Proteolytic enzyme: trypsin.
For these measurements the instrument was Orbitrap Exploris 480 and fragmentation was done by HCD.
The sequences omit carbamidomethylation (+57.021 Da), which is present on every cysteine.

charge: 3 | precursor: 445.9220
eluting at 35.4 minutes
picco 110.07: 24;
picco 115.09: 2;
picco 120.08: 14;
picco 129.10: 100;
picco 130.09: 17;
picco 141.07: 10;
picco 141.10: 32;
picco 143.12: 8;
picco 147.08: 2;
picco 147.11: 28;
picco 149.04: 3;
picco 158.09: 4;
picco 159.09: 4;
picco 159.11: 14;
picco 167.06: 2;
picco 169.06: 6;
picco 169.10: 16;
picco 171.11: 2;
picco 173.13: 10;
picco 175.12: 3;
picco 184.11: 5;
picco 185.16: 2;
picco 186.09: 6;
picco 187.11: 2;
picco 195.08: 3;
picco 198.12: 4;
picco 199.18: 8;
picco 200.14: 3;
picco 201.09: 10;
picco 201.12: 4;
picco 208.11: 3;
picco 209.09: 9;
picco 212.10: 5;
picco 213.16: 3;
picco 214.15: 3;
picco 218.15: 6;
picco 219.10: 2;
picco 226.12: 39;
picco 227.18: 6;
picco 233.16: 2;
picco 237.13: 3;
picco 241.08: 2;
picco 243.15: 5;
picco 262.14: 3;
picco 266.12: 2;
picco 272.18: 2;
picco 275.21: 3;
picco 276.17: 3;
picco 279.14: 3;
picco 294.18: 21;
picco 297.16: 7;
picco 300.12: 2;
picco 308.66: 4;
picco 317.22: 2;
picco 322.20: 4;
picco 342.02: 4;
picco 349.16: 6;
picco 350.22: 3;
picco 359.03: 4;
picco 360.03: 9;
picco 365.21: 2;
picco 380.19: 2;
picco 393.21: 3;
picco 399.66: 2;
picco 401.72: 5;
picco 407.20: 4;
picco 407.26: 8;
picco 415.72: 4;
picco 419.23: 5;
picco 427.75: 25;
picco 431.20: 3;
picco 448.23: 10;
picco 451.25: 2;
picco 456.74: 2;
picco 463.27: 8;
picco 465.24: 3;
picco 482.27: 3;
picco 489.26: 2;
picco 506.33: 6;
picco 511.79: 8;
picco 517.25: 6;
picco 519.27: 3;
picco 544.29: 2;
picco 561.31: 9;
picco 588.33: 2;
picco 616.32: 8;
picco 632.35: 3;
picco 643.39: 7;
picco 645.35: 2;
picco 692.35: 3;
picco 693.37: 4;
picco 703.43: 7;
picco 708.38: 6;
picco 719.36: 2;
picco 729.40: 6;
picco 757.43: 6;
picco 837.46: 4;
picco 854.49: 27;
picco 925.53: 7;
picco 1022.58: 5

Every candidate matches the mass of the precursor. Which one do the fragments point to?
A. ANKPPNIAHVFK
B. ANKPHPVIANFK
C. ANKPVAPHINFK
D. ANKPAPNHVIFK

Choose D, ANKPAPNHVIFK.

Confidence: confident
Peak annotations: {"110.07": "H immonium", "120.08": "F immonium", "129.10": "y1-H2O", "130.09": "y1-NH3", "147.11": "y1", "158.09": "a2", "169.06": "b2-NH3", "186.09": "b2", "276.17": "y2-H2O", "294.18": "y2", "297.16": "b3-NH3", "322.20": "y5++", "349.16": "internal PNH", "350.22": "internal HVI", "380.19": "internal PAPN", "407.20": "b8-NH3++", "407.26": "y3", "415.72": "b8++", "419.23": "y7-NH3++", "427.75": "y7++", "448.23": "internal PNHV", "456.74": "b9-NH3++", "463.27": "y8++", "482.27": "b5", "506.33": "y4", "511.79": "y9++", "517.25": "internal PAPNH", "561.31": "b6-H2O", "616.32": "internal PAPNHV", "643.39": "y5", "693.37": "b7", "708.38": "internal PNHVIF", "757.43": "y6", "837.46": "y7-NH3", "854.49": "y7", "925.53": "y8", "1022.58": "y9"}